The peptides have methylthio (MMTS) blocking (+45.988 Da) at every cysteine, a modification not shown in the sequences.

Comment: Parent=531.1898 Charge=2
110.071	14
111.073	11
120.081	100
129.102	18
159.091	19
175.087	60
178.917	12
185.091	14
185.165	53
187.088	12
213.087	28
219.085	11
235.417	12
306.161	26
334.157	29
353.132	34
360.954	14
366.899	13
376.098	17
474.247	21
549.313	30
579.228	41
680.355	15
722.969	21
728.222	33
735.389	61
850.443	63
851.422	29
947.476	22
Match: FWCPECGK (90%)
Elemental formula: C46H64N10O11S4 | Calculated monoisotopic mass: 1060.3639 Da | Explained intensity: 38% | Cleavages seen: 3 of 7 | Source protein: Zinc finger protein 579 (ZNF579, Q8NAF0)
Peak assignments: immonium F = 120.081; y1-18 = 129.102; immonium W = 159.091; a2 = 306.161; b2 = 334.157; y3 = 353.132; CPE internal = 376.098; y5 = 579.228; y6 = 728.222

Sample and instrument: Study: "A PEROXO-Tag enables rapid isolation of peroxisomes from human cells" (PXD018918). Organism of origin: Homo sapiens. Conditions of this sample: strain: HEK293T; material: whole-cell lysate; extract: none (whole-cell digest); pool: Control-PEROXO and HA-PEROXO cells combined, high pH fractionated. The protein sample was treated with trypsin for digestion. Run on Q Exactive HF-X.